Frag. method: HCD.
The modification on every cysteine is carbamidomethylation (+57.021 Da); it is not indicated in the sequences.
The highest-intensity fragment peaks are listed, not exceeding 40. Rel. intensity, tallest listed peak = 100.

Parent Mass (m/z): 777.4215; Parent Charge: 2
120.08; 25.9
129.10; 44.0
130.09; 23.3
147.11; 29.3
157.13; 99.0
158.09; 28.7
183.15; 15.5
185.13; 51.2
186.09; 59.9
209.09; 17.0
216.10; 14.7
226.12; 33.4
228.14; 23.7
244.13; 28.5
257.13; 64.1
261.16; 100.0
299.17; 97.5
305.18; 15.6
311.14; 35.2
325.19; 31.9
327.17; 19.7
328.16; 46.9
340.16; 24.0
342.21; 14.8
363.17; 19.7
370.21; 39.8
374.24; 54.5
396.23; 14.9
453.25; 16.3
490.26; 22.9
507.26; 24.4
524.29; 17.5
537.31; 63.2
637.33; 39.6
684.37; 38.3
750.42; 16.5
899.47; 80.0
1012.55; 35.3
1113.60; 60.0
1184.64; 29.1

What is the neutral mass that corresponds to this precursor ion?
Using (m/z − 1.00728) × 2, the mass is 1552.828 Da.

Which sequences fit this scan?
AINAATLSQFYINK
Estimated confidence: secure, 99%

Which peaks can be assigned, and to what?
imm(F) 120.08
y1-H2O 129.10
y1-NH3 130.09
y1 147.11
a2 157.13
int. NA-CO 158.09
b2 185.13
int. NA 186.09
int. SQ 216.10
int. IN 228.14
y2-NH3 244.13
int. NAA 257.13
y2 261.16
b3 299.17
int. FY 311.14
a4 342.21
int. SQF 363.17
b4 370.21
y3 374.24
b6-H2O 524.29
y4 537.31
y5 684.37
y7 899.47
y8 1012.55
y9 1113.60
y10 1184.64